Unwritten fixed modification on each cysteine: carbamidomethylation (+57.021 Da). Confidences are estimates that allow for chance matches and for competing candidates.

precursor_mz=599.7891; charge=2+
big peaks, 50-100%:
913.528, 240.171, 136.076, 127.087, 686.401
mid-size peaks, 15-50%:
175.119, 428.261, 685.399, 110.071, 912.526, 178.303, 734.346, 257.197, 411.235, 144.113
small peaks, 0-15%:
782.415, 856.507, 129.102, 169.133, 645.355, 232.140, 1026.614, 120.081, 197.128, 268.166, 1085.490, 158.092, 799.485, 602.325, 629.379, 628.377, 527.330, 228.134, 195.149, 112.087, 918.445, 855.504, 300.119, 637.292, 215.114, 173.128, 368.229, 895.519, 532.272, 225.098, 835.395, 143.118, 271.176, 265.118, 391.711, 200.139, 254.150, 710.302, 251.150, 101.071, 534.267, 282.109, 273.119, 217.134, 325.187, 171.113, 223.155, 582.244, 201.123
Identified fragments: {"y1": 175.12, "y2": 232.14, "y5": 637.29, "y6": 734.35, "y7": 835.40, "y9": 1085.49, "b2": 201.12, "y1-NH3": 158.09, "y2-NH3": 215.11, "a2": 173.13, "imm. R-NH3": 112.09, "imm. F": 120.08, "imm. Y": 136.08}
Proposed peptide: ISYTPFEEGR
Estimated confidence: 99%
Formula: C54H79N13O18; Explained intensity: 20%; Bonds covered: 7 of 9; Protein match: Calponin-homology (CH) domain-containing protein (O3P69_012876, A0AAW0TUK1); Residues: 1119-1128; Organism: Scylla paramamosain; Measured neutral mass: 1197.564 Da

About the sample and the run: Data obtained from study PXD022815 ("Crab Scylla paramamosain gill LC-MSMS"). The sample comes from Scylla paramamosain. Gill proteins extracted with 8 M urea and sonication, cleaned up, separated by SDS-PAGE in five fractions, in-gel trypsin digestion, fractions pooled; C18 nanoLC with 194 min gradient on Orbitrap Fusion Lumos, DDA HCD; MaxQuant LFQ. Digestion was done with trypsin. Instrument and fragmentation method: Orbitrap Fusion Lumos, HCD.